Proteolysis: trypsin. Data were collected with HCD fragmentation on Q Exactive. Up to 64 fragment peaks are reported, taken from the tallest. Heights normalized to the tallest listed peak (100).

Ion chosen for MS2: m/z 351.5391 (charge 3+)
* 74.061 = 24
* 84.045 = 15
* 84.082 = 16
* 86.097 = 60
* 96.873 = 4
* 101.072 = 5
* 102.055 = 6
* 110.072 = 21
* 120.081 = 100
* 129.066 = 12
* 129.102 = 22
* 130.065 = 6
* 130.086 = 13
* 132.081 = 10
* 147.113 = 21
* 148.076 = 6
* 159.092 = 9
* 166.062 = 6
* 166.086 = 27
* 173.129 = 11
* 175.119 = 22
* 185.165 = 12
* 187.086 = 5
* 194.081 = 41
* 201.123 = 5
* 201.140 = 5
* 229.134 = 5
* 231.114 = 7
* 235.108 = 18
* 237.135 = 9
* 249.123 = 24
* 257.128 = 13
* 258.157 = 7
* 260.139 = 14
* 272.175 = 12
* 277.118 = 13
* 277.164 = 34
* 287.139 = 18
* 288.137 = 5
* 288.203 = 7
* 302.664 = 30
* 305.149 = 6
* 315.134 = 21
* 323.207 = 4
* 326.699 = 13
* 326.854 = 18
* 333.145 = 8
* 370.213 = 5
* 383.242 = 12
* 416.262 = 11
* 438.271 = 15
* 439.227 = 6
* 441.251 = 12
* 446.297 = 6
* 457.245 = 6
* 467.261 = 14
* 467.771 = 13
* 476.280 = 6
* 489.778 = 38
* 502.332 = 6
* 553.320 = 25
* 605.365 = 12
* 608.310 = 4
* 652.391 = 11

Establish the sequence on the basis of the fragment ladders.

Precursor record: m/z 351.5391 | charge 3+ | neutral mass 1051.595 Da.

y series read C-terminus first; origin at water plus a proton (19.018):
y1 175.119: +156.101 = R
y2 288.203: +113.084 = L/I
y3 416.262: +128.059 = Q
y4 553.320: +137.058 = H
y5 652.391: +99.071 = V
Difference between MH+ and the last y ion: 400.21 = a gap, left open

These steps get as far as [gap 400.21]VHQLR, leaving the gaps open. L stands for leucine or isoleucine, which have the same mass.

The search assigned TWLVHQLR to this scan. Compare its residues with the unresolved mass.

The gap of 400.21 is TWL, calculated 400.211.
Peptide mass: 1051.593 Da (calculated).

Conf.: 99%
Peak annotations:
175.119  y1+
288.203  y2+
416.262  y3+
553.320  y4+
277.164  y4++
652.391  y5+
326.699  y5++
383.242  y6++
476.280  y7++
288.137  b2+
467.771  y7-NH3++
74.061  a1+
260.139  a2+
84.045  immonium Q-NH3
86.097  immonium L/I
101.072  immonium Q
110.072  immonium H
159.092  immonium W